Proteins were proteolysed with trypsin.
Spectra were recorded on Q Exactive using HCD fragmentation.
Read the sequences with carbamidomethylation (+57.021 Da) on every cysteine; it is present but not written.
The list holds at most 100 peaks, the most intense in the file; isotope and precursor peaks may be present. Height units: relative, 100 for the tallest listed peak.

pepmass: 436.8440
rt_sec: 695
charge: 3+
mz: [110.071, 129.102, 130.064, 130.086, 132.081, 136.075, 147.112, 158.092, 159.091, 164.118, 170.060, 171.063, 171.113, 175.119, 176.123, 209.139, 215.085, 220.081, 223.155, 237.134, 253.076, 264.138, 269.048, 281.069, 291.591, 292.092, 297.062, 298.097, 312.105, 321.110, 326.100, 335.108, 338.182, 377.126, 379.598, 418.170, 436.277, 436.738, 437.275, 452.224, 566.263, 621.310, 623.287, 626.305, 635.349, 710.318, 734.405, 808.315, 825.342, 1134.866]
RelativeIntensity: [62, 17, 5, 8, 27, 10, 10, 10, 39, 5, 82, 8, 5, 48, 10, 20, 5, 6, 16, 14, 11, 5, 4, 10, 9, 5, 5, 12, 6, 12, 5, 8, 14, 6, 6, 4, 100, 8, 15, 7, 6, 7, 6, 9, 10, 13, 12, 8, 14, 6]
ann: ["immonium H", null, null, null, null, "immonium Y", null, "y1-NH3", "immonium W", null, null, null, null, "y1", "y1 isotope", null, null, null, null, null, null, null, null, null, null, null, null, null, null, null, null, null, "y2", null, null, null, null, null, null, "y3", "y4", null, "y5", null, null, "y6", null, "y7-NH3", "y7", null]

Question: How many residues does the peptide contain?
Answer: Peptide length = 10 residues.

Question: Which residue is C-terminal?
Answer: R, that is, arginine.

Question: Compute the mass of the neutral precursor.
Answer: M = (m/z − 1.00728) × 3 = 1307.510 Da.

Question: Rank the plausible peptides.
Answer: WCHDSGNNYR
Estimated confidence: near certain, 99%
Competing matches: none found

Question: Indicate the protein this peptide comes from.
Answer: Fibronectin (fn1a, A0ABM3DPW9), residues 2882 to 2891.

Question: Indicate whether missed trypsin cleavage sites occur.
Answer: None present.

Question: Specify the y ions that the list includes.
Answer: y1, y2, y3, y4, y5, y6 and y7.

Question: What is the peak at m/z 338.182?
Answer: That peak, m/z 338.182, is y2: the last 2 residues (YR), charge 1+.